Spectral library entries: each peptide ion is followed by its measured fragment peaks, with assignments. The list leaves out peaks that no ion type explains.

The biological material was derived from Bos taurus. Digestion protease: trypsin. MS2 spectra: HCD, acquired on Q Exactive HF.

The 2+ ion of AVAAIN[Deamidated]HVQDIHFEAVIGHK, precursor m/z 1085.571
```text
1. 110.071   62 Imm-H
2. 242.150   80 b3
3. 284.170   55 y2
4. 313.187   100 b4
5. 341.193   78 y3
6. 454.276   63 y4
7. 678.362   45 b7
8. 809.406   50 b15²⁺
9. 815.435   46 y14²⁺
10. 815.931   52 y14²⁺+i
11. 872.948   57 y15²⁺
12. 873.458   84 y15²⁺+i
13. 915.498   74 b17²⁺
14. 1037.560   52 y9
15. 1077.066   68 precursor-NH3²⁺
16. 1393.718   48 y12
17. 1394.722   49 y12+i
18. 1492.782   44 y13
19. 1493.788   53 y13+i
20. 1744.879   54 y15
```
Confidence: 98%

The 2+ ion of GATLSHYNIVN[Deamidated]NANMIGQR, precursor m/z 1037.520
```text
1. 110.071   100 Imm-H
2. 230.115   15 b3
3. 273.136   38 internal HY-CO
4. 301.130   53 internal HY
5. 567.288   16 b6
6. 643.316   15 b12²⁺
7. 702.354   13 a7
8. 730.347   21 b7
9. 789.402   18 y7
10. 844.395   13 b8
11. 903.444   24 y8
12. 1018.473   25 y9
13. 1028.995   26 precursor-NH3²⁺
14. 1117.537   42 y10
15. 1230.629   20 y11
16. 1344.661   47 y12
17. 1507.730   50 y13
18. 1644.788   13 y14
19. 1731.813   15 y15
```
Confidence: 85%
Alternatives: GATLSHYNIVNN[Deamidated]ANMIGQR - 5%

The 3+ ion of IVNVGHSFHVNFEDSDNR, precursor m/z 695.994
```text
1. 110.071   52 Imm-H
2. 175.118   21 y1
3. 185.164   100 a2
4. 186.123   28 internal VN-CO
5. 213.160   46 b2
6. 214.118   32 internal VN
7. 272.135   12 y2-NH3
8. 289.162   73 y2
9. 327.202   39 b3
10. 491.218   33 y4
11. 496.257   19 b9²⁺
12. 606.247   24 y5
13. 735.285   23 y6
14. 789.386   28 b14-H2O²⁺
15. 802.346   19 y13²⁺
16. 830.856   46 y14²⁺
17. 880.386   17 y15²⁺
18. 882.356   29 y7
19. 928.905   16 y16-NH3²⁺
20. 937.408   44 y16²⁺
21. 986.956   14 y17²⁺
22. 996.399   79 y8
23. 1095.464   37 y9
24. 1232.528   30 y10
25. 1379.593   21 y11
26. 1466.631   20 y12
```
Confidence: 99%

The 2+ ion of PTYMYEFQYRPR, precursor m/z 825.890
```text
1. 136.076   55 Imm-Y
2. 171.113   84 a2
3. 175.119   34 y1
4. 181.097   69 b2-H2O
5. 199.107   100 b2
6. 272.172   68 y2
7. 344.160   68 b3-H2O
8. 362.170   83 b3
9. 493.210   25 b4
10. 702.365   26 y5-NH3
11. 726.841   37 y10²⁺
12. 777.364   46 y11²⁺
13. 816.883   31 precursor-H2O²⁺
14. 817.376   67 precursor-NH3²⁺
15. 849.437   44 y6-NH3
16. 866.464   44 y6
17. 978.477   57 y7-NH3
18. 995.502   35 y7
19. 1141.537   80 y8-NH3
20. 1158.563   50 y8
21. 1272.577   50 y9-NH3
22. 1289.607   30 y9
23. 1379.615   23 b10
24. 1435.642   47 y10-NH3
25. 1452.675   30 y10
26. 1536.699   31 y11-NH3
```
Confidence: 99%